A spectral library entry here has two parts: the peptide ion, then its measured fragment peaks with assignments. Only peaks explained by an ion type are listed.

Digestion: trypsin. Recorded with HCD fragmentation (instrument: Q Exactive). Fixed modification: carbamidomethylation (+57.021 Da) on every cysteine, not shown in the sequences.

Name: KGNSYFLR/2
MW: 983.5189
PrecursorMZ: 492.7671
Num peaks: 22
84.081 100 imm K-17
86.097 24 imm L/I
87.056 2 imm N
101.108 7 a1
112.087 4 imm R-17
120.081 21 imm F
136.076 5 imm Y
158.092 5 y1-17
168.113 2 b2-18
169.097 3 b2-17
175.119 31 y1
259.106 6 internal GNS
271.176 2 y2-17
418.245 3 y3-17
435.272 4 y3
484.253 3 prec-17^2
598.336 6 y4
685.367 8 y5
799.412 9 y6
838.421 2 y7-18
839.400 3 y7-17
856.431 33 y7
P(correct): 99%

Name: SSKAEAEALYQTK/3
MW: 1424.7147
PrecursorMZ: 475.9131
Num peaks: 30
101.071 12 imm Q
102.055 45 imm E
129.102 100 y1-18
130.086 29 y1-17
136.076 78 imm Y
143.081 6 b3-18^2
147.076 8 a2
147.113 37 y1
175.071 7 b2
201.086 15 internal AE
230.150 12 y2-18
248.160 37 y2
292.129 18 internal YQ
356.194 10 b4-18
358.209 15 y3-18
359.193 20 y3-17
374.202 8 b4
376.216 12 y3
400.218 6 internal KAEA
485.232 5 b5-18
503.243 15 b5
521.270 7 y4-18
539.282 52 y4
556.267 7 b6-18
574.282 20 b6
652.368 17 y5
685.309 6 b7-18
703.319 10 b7
723.406 12 y6
774.356 9 b8
P(correct): 99%

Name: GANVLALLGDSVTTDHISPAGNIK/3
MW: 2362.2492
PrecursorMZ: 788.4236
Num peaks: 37
185.128 28 internal LA
186.124 19 internal NV-28
214.118 14 internal NV
243.109 100 b3
260.087 13 internal GDS
260.196 19 y2
285.154 9 internal ANV
298.213 19 internal LAL
313.151 10 internal SPAG
314.182 51 a4
342.179 45 b4
374.237 10 y3
431.262 17 y4
438.236 14 b5-17
455.190 9 internal TTDH
455.258 17 b5
509.274 20 b6-17
526.295 22 b6
582.326 10 y6-17
599.353 78 y6
622.352 9 b7-17
627.330 18 y12^2
639.386 14 b7
669.362 10 y7-17
686.383 79 y7
720.373 21 y14^2
799.462 36 y8
806.403 38 y16^2
862.943 26 y17^2
919.492 20 y18^2
936.517 34 y9
955.000 9 y19^2
1051.548 22 y10
1152.594 22 y11
1253.651 46 y12
1439.740 13 y14
1611.803 28 y16
P(correct): 99%

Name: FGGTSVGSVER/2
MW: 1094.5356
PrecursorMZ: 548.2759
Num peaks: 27
112.088 3 imm R-17
120.081 100 imm F
131.082 4 internal GT-28
157.109 3 y1-18
158.092 4 y1-17
159.077 5 internal GT
159.113 7 internal SV-28
175.120 25 y1
177.102 17 a2
187.108 3 internal SV
198.088 3 internal GGT-18
205.098 23 b2
216.098 4 internal GGT
262.119 10 b3
287.135 4 y2-17
304.161 4 y2
345.150 3 b4-18
432.186 3 b5-18
490.262 6 y4
530.255 6 y5-17
646.350 18 y6
733.385 33 y7
834.427 7 y8
891.450 19 y9
930.468 6 y10-18
931.454 3 y10-17
948.476 26 y10
P(correct): 99%